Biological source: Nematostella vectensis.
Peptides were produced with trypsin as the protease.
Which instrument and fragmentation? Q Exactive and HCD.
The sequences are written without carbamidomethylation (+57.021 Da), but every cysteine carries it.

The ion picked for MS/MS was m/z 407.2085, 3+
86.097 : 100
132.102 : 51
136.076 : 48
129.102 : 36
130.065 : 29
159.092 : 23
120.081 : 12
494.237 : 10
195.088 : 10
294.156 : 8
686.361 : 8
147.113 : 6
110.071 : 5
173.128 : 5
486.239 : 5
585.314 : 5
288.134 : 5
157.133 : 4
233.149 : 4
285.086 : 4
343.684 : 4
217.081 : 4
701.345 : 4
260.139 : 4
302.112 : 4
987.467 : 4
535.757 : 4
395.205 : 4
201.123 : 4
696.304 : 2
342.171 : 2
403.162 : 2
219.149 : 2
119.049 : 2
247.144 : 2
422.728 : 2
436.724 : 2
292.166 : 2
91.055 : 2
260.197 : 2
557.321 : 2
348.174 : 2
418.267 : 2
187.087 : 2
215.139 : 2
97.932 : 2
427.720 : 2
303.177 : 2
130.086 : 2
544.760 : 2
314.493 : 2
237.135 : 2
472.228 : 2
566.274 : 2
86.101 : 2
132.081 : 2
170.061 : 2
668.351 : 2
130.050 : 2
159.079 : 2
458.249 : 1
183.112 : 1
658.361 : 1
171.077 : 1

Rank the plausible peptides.
  YKGHVTWDTL, 0.98

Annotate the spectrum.
y1+ (132.102) | y2+ (233.149) | y3+ (348.174) | b2+ (292.166) | b5+ (585.314) | b6+ (686.361) | b6++ (343.684) | b7++ (436.724) | b8+ (987.467) | b8++ (494.237) | b9++ (544.760) | y2-H2O+ (215.139) | b6-H2O+ (668.351) | b7-H2O++ (427.720) | b9-H2O++ (535.757) | a5+ (557.321) | int. VT-CO (173.128) | int. VT-H2O (183.112) | int. GH (195.088) | int. VT (201.123) | int. DT (217.081) | int. HV (237.135) | int. TW-CO (260.139) | int. TW (288.134) | int. GHV (294.156) | int. WD (302.112) | int. GHVT (395.205) | int. TWD (403.162) | imm. L/I (86.097) | imm. H (110.071) | imm. Y (136.076) | imm. W (159.092)

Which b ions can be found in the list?
b2, b5, b6, b7, b8 and b9.

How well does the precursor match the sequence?
Since the calculated m/z is 407.2084, the error works out to +0.3 ppm.

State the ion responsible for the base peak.
Peak m/z 86.097 -> imm. L/I: the immonium ion of leucine or isoleucine.